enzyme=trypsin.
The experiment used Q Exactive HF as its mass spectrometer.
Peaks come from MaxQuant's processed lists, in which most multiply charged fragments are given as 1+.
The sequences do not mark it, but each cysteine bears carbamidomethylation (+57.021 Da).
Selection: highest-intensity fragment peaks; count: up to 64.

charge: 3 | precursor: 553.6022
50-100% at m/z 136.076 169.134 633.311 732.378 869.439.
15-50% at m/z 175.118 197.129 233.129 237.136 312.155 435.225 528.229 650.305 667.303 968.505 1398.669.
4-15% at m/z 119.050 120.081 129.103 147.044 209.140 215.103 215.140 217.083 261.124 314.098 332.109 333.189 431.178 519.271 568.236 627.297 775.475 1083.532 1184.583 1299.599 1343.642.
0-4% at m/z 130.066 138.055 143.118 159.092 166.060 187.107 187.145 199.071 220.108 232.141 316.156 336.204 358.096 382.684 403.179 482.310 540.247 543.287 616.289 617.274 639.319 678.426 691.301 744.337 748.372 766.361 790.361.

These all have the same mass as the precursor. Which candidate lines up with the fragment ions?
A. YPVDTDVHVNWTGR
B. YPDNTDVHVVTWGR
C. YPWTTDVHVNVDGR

YPVDTDVHVNWTGR, labeled A. Series b and y, matched ions: 18 for A, 6 for B and 5 for C.

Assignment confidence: near certain, 99%
Fragment annotation:
y6	732.378
y5	633.311
imm(Y)	136.076
y7	869.439
int. PV-CO	169.134
y8	968.505
int. VH	237.136
int. PVDTD	528.229
a2	233.129
y12	1398.669
y7++	435.225
int. PV	197.129
y11++	650.305
y1	175.118
int. PVD	312.155
int. DTD	332.109
y4	519.271
b2	261.124
y3	333.189
y10	1184.583
int. VDTD	431.178
int. DTD-H2O	314.098
int. PVDTDV	627.297
int. VD	215.103
int. VH-CO	209.140
y9	1083.532
y11	1299.599
int. DT	217.083
int. VHV	336.204
int. DT-H2O	199.071
y2	232.141
b6	691.301
b7	790.361
y5-NH3	616.289
int. VD-CO	187.107
imm(W)	159.092
y13++	748.372